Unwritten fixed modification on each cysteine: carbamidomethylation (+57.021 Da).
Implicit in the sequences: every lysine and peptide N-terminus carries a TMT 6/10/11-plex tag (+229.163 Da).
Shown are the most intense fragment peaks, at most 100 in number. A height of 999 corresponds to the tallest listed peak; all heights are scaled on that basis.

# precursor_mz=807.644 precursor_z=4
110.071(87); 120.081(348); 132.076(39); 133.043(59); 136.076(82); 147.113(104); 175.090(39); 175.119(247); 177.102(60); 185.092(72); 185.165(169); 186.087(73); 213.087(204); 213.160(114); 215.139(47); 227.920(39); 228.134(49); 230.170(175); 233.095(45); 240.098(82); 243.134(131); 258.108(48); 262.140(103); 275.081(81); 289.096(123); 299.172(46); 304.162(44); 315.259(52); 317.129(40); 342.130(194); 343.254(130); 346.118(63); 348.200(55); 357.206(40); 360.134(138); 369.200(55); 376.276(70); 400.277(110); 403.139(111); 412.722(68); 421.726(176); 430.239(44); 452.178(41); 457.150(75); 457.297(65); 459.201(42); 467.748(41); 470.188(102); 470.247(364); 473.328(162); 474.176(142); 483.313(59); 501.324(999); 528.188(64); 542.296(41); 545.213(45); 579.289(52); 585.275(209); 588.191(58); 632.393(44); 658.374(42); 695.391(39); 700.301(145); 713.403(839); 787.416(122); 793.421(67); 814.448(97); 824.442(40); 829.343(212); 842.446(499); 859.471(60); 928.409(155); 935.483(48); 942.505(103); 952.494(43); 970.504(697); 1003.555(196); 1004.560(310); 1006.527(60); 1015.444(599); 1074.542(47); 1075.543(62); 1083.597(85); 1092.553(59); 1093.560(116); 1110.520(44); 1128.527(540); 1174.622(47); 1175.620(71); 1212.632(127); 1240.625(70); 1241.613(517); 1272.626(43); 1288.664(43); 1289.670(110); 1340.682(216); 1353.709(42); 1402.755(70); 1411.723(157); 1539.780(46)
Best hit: LGTPDEQLEMANCQAVILSVEDDTGHR, probability 99%
Modified residues: only the fixed ones
Elemental formula: C131[13C]4H220N37[15N]O49S2
Matched intensity: 73%
Cleavages seen: 21 of 26
Organism: Homo sapiens
Explained peaks: 501.32 = b3 | 713.40 = b5 | 970.50 = b7 | 1015.44 = y9 | 1128.53 = y10 | 1241.61 = y11 | 842.45 = b6 | 470.25 = y4 | 175.12 = y1 | 1340.68 = y12 | 829.34 = y7 | 585.28 = y5 | 213.09 = int. PD | 342.13 = int. PDE | 230.17 = cleaved tag | 185.17 = int. VI-CO | 473.33 = a3 | 1411.72 = y13 | 928.41 = y8 | 700.30 = y6 | 474.18 = int. ANCQ | 360.13 = int. CQA | 243.13 = int. LE | 343.25 = b1 | 1212.63 = b9 | 289.10 = int. CQ | 213.16 = int. VI | 403.14 = int. NCQ | 400.28 = b2 | 942.51 = a7 | 470.19 = int. PDEQ | 814.45 = a6 | 110.07 = imm(H) | 1083.60 = b8 | 240.10 = int. EQ-H2O | 275.08 = int. NC | 186.09 = int. AN | 185.09 = int. PD-CO | 346.12 = int. ANC | 133.04 = imm(C(cam)) | 483.31 = b3-H2O | 369.20 = y3 | 315.26 = a1 | 258.11 = int. EQ | 215.14 = int. LE-CO | 1539.78 = y14 | 299.17 = int. QAV | 1110.52 = y10-H2O | 952.49 = b7-H2O | 459.20 = int. CQAV | 824.44 = b6-H2O | 317.13 = int. MAN | 695.39 = b5-H2O

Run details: The sample originates from Homo sapiens. Experimental condition: strain: HEK293; material: cell lysate; treatment: anti-myc co-immunoprecipitation (PMP22 bait); extract: anti-myc immunoprecipitate; method: TMT 6-plex, MudPIT LC-MS/MS. The peptides come from proteins digested with trypsin. The fragmentation method was HCD.